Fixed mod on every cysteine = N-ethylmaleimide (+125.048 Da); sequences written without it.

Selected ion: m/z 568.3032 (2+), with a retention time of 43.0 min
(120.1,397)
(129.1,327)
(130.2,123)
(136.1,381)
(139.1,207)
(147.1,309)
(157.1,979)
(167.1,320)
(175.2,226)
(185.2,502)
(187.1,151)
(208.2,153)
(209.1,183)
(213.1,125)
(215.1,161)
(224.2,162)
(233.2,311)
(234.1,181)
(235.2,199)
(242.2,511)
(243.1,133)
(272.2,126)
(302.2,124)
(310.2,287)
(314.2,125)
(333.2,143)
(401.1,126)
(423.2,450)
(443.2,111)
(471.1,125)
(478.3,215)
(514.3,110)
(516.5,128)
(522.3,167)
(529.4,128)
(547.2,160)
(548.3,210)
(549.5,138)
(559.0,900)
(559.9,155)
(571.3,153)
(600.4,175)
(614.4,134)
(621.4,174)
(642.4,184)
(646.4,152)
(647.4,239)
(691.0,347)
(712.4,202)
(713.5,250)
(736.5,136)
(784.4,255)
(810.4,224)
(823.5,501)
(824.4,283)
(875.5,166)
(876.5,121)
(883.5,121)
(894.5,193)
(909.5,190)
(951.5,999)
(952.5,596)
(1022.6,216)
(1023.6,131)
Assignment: (ac)-AAGASDVVLYK
How sure: 80%
Lower-ranked matches: none in contention
Labelled peaks:
129.1,y1-H2O
136.1,immonium Y
147.1,y1
157.1,a2
167.1,b2-H2O
185.2,b2
224.2,b3-H2O
242.2,b3
310.2,y2
423.2,y3
522.3,y4
559.0,prec-H2O 2+
614.4,b7
621.4,y5
713.5,b8
736.5,y6
823.5,y7
824.4,y7 isotope
894.5,y8
951.5,y9
952.5,y9 isotope
1022.6,y10
1023.6,y10 isotope

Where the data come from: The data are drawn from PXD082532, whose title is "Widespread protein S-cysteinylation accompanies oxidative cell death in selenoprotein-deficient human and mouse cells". Species in the dataset: Homo sapiens and Mus musculus. In situ TCA precipitation, lysis with NEM thiol blocking, acetone re-precipitation, in-gel trypsin digestion; C18 nanoLC 130-min gradient, Orbitrap Fusion Lumos with FAIMS (-40/-55/-70 V), DDA with HCD and ion-trap MS2. Recorded for this sample: extract: in-gel tryptic digest. Enzymatic digestion was performed using trypsin. Measured on Orbitrap Fusion Lumos (HCD). Fragment m/z values are accurate only to about 0.5.